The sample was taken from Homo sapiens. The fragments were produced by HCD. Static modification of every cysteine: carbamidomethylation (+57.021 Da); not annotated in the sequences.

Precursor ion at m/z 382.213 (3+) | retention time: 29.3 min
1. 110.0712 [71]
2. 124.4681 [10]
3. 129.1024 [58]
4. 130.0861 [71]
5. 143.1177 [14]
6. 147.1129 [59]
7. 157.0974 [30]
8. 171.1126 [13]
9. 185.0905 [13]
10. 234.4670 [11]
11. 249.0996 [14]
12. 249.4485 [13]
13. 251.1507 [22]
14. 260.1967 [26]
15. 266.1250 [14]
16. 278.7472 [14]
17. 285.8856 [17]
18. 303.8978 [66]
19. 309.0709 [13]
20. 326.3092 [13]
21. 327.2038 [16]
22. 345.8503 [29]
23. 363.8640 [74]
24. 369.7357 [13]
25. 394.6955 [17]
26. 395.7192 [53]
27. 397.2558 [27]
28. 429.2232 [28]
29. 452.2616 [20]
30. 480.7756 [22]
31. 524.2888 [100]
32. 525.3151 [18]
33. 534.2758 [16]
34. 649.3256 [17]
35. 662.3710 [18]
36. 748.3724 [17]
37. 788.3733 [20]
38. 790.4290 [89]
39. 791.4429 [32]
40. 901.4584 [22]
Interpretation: PSGIGAHQHLK (0.99)
Elemental formula: C50H81N17O14; Explained intensity: 62%; Backbone bonds with an ion: 9 of 10; Measured neutral mass: 1143.617 Da
Annotation:
| m/z | ion |
|---|---|
| 147.1129 | y1 |
| 260.1967 | y2 |
| 397.2558 | y3 |
| 525.3151 | y4 |
| 662.3710 | y5 |
| 790.4290 | y7 |
| 395.7192 | y7²⁺ |
| 452.2616 | y8²⁺ |
| 480.7756 | y9²⁺ |
| 524.2888 | y10²⁺ |
| 185.0905 | b2 |
| 748.3724 | b8 |
| 129.1024 | y1-H2O |
| 130.0861 | y1-NH3 |
| 157.0974 | a2 |
| 143.1177 | internal-GI-CO |
| 171.1126 | internal-GI |
| 251.1507 | internal-HL |
| 266.1250 | internal-HQ |
| 110.0712 | imm. H |